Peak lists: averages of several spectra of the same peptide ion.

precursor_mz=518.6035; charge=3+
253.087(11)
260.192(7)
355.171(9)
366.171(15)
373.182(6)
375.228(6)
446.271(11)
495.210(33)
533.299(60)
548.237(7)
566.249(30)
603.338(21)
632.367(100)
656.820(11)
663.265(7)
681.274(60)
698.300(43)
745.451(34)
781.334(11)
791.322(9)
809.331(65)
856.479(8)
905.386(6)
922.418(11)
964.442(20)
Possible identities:
#1 DHIEADQIVSWLK 0.99
Modifications: none | Chemical formula: C70H108N18O22 | Theoretical neutral mass: 1552.7886 Da | Matched intensity: 83% | Cleavages seen: 10 of 12
Fragment ions:
y2: 260.192
y3: 446.271
y4: 533.299
y5: 632.367
y6: 745.451
b2: 253.087
b3: 366.171
b4: 495.210
b5: 566.249
b6: 681.274
b7: 809.331
b8: 922.418
y7-NH3: 856.479
b5-H2O: 548.237
b6-H2O: 663.265
b7-H2O: 791.322
b8-NH3: 905.386
a7: 781.334
int VSW-H2O: 355.171
int VSW: 373.182

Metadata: This sample is of Zea mays origin. The data were collected using CID fragmentation.